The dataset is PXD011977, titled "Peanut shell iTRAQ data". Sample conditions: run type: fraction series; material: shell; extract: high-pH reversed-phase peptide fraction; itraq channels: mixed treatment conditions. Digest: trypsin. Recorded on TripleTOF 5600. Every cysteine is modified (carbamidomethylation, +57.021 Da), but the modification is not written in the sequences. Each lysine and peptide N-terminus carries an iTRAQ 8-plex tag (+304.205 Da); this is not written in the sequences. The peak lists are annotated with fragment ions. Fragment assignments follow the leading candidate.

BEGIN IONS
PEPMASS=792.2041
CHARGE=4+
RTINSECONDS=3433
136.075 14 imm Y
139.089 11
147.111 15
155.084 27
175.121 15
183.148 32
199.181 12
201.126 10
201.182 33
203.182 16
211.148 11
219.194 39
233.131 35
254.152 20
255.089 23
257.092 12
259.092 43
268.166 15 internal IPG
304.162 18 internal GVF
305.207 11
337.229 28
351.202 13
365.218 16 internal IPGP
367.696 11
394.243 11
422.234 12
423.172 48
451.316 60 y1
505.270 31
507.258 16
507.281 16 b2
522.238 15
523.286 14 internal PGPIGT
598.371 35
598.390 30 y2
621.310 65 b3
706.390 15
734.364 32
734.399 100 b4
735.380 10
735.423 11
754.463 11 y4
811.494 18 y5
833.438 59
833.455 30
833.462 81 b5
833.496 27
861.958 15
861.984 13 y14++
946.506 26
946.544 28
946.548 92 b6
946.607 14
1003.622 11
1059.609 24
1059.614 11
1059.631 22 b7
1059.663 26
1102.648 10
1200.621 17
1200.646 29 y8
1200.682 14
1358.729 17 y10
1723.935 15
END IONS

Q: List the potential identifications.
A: SDNLVLLLGTIPGPIGTPYEGGVFK [almost certain]